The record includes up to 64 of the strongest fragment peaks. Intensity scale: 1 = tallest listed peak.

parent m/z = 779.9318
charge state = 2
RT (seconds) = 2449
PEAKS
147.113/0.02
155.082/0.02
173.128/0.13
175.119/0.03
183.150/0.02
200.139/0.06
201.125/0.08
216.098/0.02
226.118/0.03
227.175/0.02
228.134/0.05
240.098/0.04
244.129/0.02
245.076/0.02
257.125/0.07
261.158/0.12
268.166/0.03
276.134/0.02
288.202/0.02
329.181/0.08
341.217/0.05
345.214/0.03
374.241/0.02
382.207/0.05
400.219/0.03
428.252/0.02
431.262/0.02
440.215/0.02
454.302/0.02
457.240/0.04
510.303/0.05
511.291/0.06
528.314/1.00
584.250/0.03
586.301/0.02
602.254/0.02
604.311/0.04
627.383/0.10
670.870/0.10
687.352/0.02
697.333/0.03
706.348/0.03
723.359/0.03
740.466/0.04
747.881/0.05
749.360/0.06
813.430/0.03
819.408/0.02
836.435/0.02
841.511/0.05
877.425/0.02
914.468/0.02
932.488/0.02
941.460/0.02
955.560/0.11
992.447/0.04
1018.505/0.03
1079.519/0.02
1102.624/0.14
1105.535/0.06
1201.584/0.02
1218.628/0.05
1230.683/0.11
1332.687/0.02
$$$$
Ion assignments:
- y1, 147.11
- PG internal, 155.08
- a2, 173.13
- IN-CO internal, 200.14
- b2, 201.13
- NT internal, 216.10
- IN internal, 228.13
- y2-NH3, 244.13
- QQ internal, 257.13
- y2, 261.16
- PGI internal, 268.17
- QF internal, 276.13
- b3, 329.18
- y3, 374.24
- PGIN internal, 382.21
- NTLV internal, 428.25
- y4, 431.26
- b4-NH3, 440.22
- b4, 457.24
- y5-NH3, 511.29
- y5, 528.31
- b5-H2O, 586.30
- b5, 604.31
- y6, 627.38
- y12-H2O++, 670.87
- y7, 740.47
- b7, 819.41
- y8, 841.51
- b8-H2O, 914.47
- b8, 932.49
- y9, 955.56
- y10, 1102.62
- y11, 1230.68
Peptide: SLQQFNTLVPGINK - 99%
Formula: C70H115N19O21; Precursor neutral mass: 1557.849 Da; Residues the ladder does not order: S1-L2

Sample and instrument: Species of origin: Arabidopsis thaliana. Sample details: material: cell suspension culture; extract: GSrhino affinity purification, on-bead digest. Protease: trypsin. Spectra from Q Exactive.